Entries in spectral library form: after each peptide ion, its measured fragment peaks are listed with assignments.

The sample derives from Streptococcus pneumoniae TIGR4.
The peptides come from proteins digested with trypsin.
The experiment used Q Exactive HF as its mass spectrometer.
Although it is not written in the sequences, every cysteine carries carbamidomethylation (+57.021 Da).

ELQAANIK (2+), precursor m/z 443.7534
73.047 11
84.052 26
86.097 30 L/I immonium
87.067 6
91.058 20
101.071 32 Q immonium
102.059 6
120.081 3
129.087 17
130.087 8 y1-NH3
141.066 5
147.113 16 y1
149.045 13
155.081 5
167.055 20
170.117 2
183.092 3
186.087 10
197.128 60
200.124 7
207.113 2
210.025 2
215.139 49 a2
221.083 2
223.063 4
225.101 29
226.122 2
228.133 2
239.094 3
242.145 6
243.133 4 b2
254.111 2
257.124 15 AAN internal
260.196 13 y2
261.202 2
313.684 15
323.134 4
325.053 8
340.163 4
341.018 24
342.217 7
342.996 5
353.182 20 b3-H2O
357.213 6 y3-NH3
359.028 100
367.175 5
368.157 9
369.150 2
370.204 4
371.202 2
374.237 13 y3
379.206 2
385.185 4 QAAN internal
424.218 2 b4-H2O
428.243 3 y4-NH3
436.221 3
446.274 4
480.249 2
481.244 5
498.261 2
516.314 24 y5
626.353 2
627.349 11 y6-NH3
644.373 5 y6
Estimated probability: 99%